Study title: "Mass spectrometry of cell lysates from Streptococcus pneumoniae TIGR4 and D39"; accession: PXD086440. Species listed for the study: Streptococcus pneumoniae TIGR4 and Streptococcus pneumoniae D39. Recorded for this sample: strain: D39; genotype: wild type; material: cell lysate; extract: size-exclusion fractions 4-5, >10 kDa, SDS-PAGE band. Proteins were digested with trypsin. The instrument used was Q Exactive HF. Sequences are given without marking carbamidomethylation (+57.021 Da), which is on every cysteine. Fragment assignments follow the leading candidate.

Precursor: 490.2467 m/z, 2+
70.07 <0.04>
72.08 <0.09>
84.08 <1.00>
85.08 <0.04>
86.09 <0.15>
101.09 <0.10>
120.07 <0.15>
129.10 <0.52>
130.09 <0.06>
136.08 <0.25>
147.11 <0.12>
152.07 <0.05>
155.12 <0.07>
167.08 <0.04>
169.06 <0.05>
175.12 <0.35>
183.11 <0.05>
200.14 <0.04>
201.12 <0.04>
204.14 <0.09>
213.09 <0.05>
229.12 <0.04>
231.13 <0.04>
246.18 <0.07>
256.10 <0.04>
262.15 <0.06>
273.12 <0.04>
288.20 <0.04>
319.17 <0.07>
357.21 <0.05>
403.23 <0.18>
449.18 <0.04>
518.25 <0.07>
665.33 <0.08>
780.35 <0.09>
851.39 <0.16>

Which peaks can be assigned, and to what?
imm(K-NH3) (84.08) | y(1) (175.12) | y(3) (403.23) | y(7) (851.39) | imm(L/I) (86.09) | y(6) (780.35) | y(5) (665.33) | y(4) (518.25) | b(2)-NH3 (183.11) | y(2)-NH3 (273.12) | b(2) (200.14)

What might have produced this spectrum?
KADFDIDR
Conf.: confident

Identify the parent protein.
Adenylosuccinate lyase (purB, A0A0H2ZQC4, Streptococcus pneumoniae), residues 51 to 58.

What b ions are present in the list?
b2.

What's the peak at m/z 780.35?
m/z 780.35 = y(6); the last 6 residues (DFDIDR), charge 1+.